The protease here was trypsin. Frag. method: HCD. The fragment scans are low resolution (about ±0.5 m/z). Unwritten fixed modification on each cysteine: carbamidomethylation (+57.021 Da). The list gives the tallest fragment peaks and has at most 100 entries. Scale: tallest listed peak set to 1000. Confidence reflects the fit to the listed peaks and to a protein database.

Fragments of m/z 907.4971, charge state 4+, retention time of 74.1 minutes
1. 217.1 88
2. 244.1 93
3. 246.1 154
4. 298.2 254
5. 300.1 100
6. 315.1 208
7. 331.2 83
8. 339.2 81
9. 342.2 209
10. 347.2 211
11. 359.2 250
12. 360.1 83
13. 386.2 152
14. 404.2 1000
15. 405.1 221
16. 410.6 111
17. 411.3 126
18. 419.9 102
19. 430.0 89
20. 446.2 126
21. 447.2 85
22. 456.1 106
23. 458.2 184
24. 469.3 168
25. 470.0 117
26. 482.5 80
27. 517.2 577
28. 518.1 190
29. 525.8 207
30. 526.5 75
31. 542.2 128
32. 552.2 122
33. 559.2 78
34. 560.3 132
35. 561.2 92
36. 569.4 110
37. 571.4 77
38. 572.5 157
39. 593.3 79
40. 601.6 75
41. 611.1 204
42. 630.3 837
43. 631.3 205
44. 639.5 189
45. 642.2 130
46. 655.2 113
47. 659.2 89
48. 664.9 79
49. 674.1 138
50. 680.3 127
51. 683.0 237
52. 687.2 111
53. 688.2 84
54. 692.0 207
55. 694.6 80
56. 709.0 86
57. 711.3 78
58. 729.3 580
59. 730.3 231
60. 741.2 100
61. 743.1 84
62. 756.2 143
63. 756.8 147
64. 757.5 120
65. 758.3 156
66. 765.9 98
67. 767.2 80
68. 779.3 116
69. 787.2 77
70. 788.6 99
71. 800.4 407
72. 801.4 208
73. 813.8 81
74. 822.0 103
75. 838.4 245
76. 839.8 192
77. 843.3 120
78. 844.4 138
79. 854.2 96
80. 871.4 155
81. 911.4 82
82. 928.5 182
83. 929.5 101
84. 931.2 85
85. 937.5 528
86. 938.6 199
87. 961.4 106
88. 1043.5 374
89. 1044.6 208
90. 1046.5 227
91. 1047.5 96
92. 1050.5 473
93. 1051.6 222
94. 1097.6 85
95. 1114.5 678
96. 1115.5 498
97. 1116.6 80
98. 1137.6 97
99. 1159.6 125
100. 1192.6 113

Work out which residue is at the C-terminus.
R (arginine).

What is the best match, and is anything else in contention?
1) KVNPIQSAVISTGSFIADNPFNVIADQAVLIGTAR 99%

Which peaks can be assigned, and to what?
246.1 y2 | 342.2 b3 | 347.2 y3 | 404.2 y4 | 405.1 y4 isotope | 419.9 b8^2+ | 469.3 b9^2+ | 517.2 y5 | 518.1 y5 isotope | 525.8 b10^2+ | 552.2 b5 | 569.4 b11^2+ | 630.3 y6 | 631.3 y6 isotope | 680.3 b6 | 692.0 b14^2+ | 711.3 y7-H2O | 729.3 y7 | 730.3 y7 isotope | 767.2 b7 | 800.4 y8 | 801.4 y8 isotope | 822.0 b16^2+ | 838.4 b8 | 911.4 y9-NH3 | 928.5 y9 | 929.5 y9 isotope | 937.5 b9 | 938.6 b9 isotope | 1043.5 y10 | 1044.6 y10 isotope | 1050.5 b10 | 1051.6 b10 isotope | 1114.5 y11 | 1115.5 y11 isotope | 1137.6 b11

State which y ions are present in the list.
y2, y3, y4, y5, y6, y7, y8, y9, y10 and y11.

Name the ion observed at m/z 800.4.
m/z 800.4 is due to y8, that is, the last 8 residues (AVLIGTAR), charge 1+.

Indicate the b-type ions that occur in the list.
b3, b5, b6, b7, b8, b9, b10, b11, b14 and b16.